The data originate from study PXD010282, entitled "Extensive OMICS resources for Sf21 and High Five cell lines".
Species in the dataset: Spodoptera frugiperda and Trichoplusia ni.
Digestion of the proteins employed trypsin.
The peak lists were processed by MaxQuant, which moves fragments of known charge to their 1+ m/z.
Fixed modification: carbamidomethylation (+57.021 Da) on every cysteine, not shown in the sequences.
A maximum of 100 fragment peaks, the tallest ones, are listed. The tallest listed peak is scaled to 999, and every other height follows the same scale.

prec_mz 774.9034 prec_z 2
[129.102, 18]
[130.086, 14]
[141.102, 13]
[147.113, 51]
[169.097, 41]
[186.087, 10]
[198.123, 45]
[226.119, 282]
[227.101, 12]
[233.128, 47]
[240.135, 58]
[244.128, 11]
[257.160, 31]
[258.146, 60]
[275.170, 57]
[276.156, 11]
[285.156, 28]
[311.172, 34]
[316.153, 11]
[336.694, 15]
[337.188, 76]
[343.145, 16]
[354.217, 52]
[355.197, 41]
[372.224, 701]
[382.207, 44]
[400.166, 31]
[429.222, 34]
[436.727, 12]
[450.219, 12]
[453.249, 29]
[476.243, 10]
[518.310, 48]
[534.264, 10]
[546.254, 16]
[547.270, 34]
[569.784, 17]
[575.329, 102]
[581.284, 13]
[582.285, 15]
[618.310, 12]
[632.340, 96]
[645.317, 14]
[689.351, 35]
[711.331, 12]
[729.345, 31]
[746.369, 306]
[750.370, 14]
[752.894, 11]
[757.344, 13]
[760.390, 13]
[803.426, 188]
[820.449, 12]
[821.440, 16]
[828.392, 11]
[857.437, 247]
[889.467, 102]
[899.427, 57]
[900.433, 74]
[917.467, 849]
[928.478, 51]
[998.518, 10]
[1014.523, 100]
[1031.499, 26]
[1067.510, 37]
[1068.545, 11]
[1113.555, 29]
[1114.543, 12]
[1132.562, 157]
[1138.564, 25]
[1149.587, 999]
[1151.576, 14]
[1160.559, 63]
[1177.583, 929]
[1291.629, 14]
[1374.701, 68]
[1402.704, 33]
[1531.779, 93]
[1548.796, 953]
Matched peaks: 147.113 y1; 275.170 y2; 372.224 y3; 632.340 y5; 1031.499 y9; 518.310 b4; 575.329 b5; 336.694 b6^2+; 803.426 b7; 917.467 b8; 1014.523 b9; 1177.583 b10; 1402.704 b12; 129.102 y1-H2O; 130.086 y1-NH3; 257.160 y2-H2O; 258.146 y2-NH3; 355.197 y3-NH3; 729.345 y6-NH3; 581.284 y10-NH3^2+; 1374.701 y12-H2O; 354.217 b3-NH3; 900.433 b8-NH3; 1160.559 b10-NH3; 889.467 a8; 1149.587 a10; 1548.796 p; 198.123 internal PQ-CO; 226.119 internal PQ; 343.145 internal PMN; 400.166 internal GPMN
Interpretation: RTLFGPMNPYPQK 0.99
Elemental formula: C71H109N19O18S; Monoisotopic mass: 1547.7919 Da; Precursor error: +0.2 ppm; Matched intensity: 77%; Backbone bonds with an ion: 9 of 12; Residues whose order the peaks leave open: R1-F4